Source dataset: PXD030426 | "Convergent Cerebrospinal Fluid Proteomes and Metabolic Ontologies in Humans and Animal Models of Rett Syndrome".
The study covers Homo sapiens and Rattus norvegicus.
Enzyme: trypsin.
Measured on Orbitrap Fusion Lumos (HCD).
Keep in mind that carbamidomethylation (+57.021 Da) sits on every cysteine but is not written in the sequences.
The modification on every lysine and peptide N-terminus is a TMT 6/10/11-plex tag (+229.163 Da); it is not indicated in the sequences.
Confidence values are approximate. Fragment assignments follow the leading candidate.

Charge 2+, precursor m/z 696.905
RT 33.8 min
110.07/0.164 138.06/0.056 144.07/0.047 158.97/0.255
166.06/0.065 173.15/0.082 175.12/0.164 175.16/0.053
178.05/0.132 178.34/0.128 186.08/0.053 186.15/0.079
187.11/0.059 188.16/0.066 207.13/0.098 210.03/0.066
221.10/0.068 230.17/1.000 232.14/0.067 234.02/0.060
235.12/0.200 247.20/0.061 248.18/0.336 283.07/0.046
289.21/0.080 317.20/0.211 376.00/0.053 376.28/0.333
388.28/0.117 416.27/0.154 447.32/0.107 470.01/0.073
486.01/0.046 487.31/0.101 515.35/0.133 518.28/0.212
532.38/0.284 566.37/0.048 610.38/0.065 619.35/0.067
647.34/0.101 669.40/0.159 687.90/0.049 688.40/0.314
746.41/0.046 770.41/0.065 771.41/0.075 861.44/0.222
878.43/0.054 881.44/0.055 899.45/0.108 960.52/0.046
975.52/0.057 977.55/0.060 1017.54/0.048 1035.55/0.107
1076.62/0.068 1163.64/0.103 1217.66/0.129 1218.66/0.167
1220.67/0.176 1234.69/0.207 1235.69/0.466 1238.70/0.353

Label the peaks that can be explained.
y1+ +K 376.28, y2+ +R 532.38, y6+ 977.55, y7+ +V 1076.62, b1+ +S 317.20, b2+ +V 416.27, b3+ +A 487.31, b4+ +C 647.34, b5+ +V 746.41, b6+ +D 861.44, b7+ +R 1017.54, y2-NH3+ 515.35, y6-NH3+ 960.52, a1+ 289.21, a2+ 388.28, a4+ 619.35, precursor-H2O++ 687.90, precursor-NH3++ 688.40, cleaved tag 230.17

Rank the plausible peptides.
SVACVDRK
Estimated probability: 99%
Next best: none

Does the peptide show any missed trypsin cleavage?
1: after R7.

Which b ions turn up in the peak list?
b1, b2, b3, b4, b5, b6 and b7.

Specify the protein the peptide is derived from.
Cartilage acidic protein 1 (CRTAC1, Q9NQ79, Homo sapiens), residues 179 to 186.

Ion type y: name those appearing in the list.
y1, y2, y6 and y7.